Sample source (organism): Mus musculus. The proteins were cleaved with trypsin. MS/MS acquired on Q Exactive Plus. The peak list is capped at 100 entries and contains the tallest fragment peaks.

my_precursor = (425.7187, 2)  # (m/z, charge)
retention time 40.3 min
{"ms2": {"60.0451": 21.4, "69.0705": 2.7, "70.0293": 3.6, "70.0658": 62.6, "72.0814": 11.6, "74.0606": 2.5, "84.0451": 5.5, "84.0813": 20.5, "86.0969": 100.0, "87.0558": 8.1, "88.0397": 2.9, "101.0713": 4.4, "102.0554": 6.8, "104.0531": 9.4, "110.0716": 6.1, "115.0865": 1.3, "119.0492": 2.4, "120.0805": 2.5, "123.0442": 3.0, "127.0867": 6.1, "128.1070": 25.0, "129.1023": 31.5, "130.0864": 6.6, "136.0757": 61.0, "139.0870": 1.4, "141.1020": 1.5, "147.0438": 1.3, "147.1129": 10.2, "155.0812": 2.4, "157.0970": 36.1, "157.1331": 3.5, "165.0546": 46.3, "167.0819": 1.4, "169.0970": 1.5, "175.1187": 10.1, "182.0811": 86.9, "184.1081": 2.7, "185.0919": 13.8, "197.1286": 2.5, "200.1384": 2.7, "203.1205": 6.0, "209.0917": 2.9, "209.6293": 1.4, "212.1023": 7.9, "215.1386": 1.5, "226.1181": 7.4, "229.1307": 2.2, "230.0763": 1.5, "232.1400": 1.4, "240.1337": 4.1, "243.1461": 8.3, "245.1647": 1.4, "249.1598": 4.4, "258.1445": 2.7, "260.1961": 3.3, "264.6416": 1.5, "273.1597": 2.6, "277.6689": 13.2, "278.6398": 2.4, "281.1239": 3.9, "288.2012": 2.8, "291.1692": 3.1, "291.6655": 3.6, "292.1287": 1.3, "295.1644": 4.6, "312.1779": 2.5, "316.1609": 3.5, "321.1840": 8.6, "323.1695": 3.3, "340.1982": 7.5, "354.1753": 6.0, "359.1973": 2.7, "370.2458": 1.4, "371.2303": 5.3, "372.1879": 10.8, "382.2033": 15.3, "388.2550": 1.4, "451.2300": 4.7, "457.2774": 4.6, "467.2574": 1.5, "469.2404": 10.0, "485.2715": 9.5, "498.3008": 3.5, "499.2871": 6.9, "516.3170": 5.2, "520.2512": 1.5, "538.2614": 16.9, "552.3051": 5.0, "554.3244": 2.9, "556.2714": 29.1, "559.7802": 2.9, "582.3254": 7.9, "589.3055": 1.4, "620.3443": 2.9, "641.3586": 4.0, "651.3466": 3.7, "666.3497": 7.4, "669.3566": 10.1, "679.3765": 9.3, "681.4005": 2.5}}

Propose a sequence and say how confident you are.
SPNKEIY - probable

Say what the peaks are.
182.0811 y1, 295.1644 y2, 552.3051 y4, 666.3497 y5, 382.2033 y6^2, 185.0919 b2, 556.2714 b5, 278.6398 b5^2, 669.3566 b6, 167.0819 b2-H2O, 281.1239 b3-H2O, 538.2614 b5-H2O, 651.3466 b6-H2O, 60.0451 a1, 157.0970 a2, 641.3586 a6, 184.1081 internal PN-CO, 212.1023 internal PN, 240.1337 internal KE-H2O, 243.1461 internal NK, 258.1445 internal KE, 340.1982 internal PNK, 354.1753 internal NKE-H2O, 371.2303 internal KEI, 372.1879 internal NKE, 469.2404 internal PNKE, 485.2715 internal NKEI, 582.3254 internal PNKEI, 70.0658 P immonium, 84.0451 E-H2O immonium, 84.0813 K-NH3 immonium, 86.0969 L/I immonium, 87.0558 N immonium, 102.0554 E immonium, 136.0757 Y immonium

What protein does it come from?
Guanine nucleotide-binding protein G(o) subunit alpha (Gnao1, P18872), residues 314 to 320.

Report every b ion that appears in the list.
b2, b5 and b6.